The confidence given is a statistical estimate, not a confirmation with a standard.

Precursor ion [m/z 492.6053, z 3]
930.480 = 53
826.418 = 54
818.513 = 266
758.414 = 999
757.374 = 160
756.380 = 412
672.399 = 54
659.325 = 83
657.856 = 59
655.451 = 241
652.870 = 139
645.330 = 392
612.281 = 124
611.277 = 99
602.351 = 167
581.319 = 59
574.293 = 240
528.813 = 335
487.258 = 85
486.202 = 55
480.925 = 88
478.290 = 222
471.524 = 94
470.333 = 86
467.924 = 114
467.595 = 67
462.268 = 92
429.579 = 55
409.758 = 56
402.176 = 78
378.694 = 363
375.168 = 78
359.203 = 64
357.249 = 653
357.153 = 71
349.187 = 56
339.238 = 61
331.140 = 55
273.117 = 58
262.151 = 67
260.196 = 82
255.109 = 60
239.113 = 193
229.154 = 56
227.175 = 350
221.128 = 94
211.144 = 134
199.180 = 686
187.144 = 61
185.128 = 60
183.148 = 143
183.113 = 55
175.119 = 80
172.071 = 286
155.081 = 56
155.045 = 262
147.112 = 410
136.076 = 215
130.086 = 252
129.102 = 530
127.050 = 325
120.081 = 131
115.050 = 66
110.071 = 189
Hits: {"GNTFTHYGKIPLK": "99%"}
Mods: none | Error: +0.6 ppm | Backbone bonds with an ion: 10 of 12 | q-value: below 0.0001 | Protein: Spore cortex-lytic enzyme (BATR1942_09345, A0ABM5LYN7) | Residues: 115-127 | Taxon: Bacillus atrophaeus | Measured neutral mass: 1474.794 Da | Order not shown by the fragments: G1-N2, G8-K9
Explained peaks:
* 147.112 = y1
* 260.196 = y2
* 357.249 = y3
* 470.333 = y4
* 655.451 = y6
* 818.513 = y7
* 409.758 = y7 2+
* 478.290 = y8 2+
* 528.813 = y9 2+
* 602.351 = y10 2+
* 652.870 = y11 2+
* 172.071 = b2
* 273.117 = b3
* 129.102 = y1-H2O
* 130.086 = y1-NH3
* 339.238 = y3-H2O
* 155.045 = b2-NH3
* 255.109 = b3-H2O
* 402.176 = b4-H2O
* 349.187 = int YGK
* 462.268 = int YGKI
* 110.071 = imm. H
* 120.081 = imm. F
* 136.076 = imm. Y

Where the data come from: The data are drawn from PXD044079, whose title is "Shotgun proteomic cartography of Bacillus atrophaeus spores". Biological source: Bacillus atrophaeus ATCC 9372. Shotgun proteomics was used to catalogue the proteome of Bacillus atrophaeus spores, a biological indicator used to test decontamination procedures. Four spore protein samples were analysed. Sample details: strain: ATCC 9372; material: spores; extract: SDS-PAGE single band, trypsin digest. Protease used: trypsin. Analysis was carried out on Q Exactive HF.